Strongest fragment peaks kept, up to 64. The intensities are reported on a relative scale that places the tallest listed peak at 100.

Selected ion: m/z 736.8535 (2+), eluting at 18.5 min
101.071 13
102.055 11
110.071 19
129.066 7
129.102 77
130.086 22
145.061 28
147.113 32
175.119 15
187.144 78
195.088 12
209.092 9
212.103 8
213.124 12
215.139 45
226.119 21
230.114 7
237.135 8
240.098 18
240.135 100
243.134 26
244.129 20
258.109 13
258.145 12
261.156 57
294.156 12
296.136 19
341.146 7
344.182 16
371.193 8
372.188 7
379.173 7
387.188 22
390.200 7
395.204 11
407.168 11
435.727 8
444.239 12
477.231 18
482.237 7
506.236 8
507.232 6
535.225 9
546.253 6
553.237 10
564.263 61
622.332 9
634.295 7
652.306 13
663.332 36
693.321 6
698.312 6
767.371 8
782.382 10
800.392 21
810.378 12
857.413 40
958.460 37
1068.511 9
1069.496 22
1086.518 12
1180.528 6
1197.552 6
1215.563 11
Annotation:
* 147.113 = y(1)
* 261.156 = y(2)
* 390.200 = y(3)
* 477.231 = y(4)
* 564.263 = y(5)
* 663.332 = y(6)
* 800.392 = y(7)
* 857.413 = y(8)
* 958.460 = y(9)
* 1086.518 = y(10)
* 1215.563 = y(11)
* 145.061 = b(1)
* 258.145 = b(2)
* 387.188 = b(3)
* 810.378 = b(7)
* 129.102 = y(1)-H2O
* 130.086 = y(1)-NH3
* 244.129 = y(2)-NH3
* 372.188 = y(3)-H2O
* 546.253 = y(5)-H2O
* 782.382 = y(7)-H2O
* 1068.511 = y(10)-H2O
* 1069.496 = y(10)-NH3
* 1197.552 = y(11)-H2O
* 240.135 = b(2)-H2O
* 195.088 = internal GH
* 212.103 = internal QT-H2O
* 215.139 = internal LE-CO
* 230.114 = internal QT
* 237.135 = internal HV
* 240.098 = internal EQ-H2O
* 243.134 = internal LE
* 258.109 = internal EQ
* 294.156 = internal GHV
* 296.136 = internal TGH
* 371.193 = internal LEQ
* 395.204 = internal TGHV
* 101.071 = Q immonium
* 102.055 = E immonium
* 110.071 = H immonium
Peptide call: [+43.0058]-TLEQTGHVSSENK, very strong
Formula: C59H97N19O25; Calculated monoisotopic mass: 1471.6903 Da; Precursor error: +1.5 ppm; Intensity explained: 75%; Cleavages seen: 12 of 12; Protein: Ras GTPase-activating-like protein IQGAP2 (IQGAP2, Q13576); Location: 1380-1392; Organism: Homo sapiens; Precursor neutral mass: 1471.692 Da

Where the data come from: Sample source (organism): Homo sapiens. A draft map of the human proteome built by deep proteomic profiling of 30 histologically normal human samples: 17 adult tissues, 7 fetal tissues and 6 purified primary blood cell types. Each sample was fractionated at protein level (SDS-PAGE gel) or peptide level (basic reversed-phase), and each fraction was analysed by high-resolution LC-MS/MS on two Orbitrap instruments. Recorded for this sample: clinical group: histologically normal; time: adult; material: CD4+ T cells; extract: basic reversed-phase peptide fractionation; method: basic reversed-phase fractionation, LTQ Orbitrap Velos; fraction: 07. Peptides were generated by digestion with trypsin. Fragmented by HCD.